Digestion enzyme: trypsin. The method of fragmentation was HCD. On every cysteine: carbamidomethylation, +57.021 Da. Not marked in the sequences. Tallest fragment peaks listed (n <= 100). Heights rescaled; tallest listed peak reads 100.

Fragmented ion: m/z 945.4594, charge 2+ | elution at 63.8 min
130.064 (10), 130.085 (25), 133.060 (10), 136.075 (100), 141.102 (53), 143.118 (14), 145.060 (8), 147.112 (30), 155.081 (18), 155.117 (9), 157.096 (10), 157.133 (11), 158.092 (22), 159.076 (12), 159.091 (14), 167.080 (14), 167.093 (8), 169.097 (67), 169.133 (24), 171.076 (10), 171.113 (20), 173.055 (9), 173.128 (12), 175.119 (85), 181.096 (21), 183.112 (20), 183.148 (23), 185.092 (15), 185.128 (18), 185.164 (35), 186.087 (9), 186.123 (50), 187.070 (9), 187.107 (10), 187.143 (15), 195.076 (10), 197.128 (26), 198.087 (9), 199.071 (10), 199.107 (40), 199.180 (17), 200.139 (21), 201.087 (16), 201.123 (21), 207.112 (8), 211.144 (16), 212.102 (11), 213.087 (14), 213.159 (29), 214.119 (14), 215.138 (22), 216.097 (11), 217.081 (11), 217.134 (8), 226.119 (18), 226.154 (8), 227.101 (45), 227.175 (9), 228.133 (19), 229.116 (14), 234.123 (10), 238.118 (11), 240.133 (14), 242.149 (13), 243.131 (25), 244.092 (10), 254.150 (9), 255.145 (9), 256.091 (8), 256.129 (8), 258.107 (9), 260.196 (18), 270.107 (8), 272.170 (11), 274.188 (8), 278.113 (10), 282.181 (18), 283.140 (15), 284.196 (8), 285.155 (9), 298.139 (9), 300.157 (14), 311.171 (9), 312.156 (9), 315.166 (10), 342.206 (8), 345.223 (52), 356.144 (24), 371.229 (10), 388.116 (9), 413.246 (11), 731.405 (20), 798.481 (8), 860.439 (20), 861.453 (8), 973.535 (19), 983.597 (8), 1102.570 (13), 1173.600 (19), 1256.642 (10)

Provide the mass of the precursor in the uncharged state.
1888.904 Da, the result of (m/z minus 1.00728) times 2.

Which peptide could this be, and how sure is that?
LTPEEM(ox)AEIESLADAVR
Certainty: 0.99
Other candidates: n/a

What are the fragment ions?
  175.119 y1
  345.223 y3
  197.128 b2-H2O
  158.092 y1-NH3
  215.138 b2
  731.405 y7
  860.439 y8
  1173.600 y11
  973.535 y9
  187.143 a2
  1102.570 y10
  1256.642 y12-CH4SO
  284.196 a3
  274.188 y2

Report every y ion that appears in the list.
y1, y2, y3, y7, y8, y9, y10 and y11.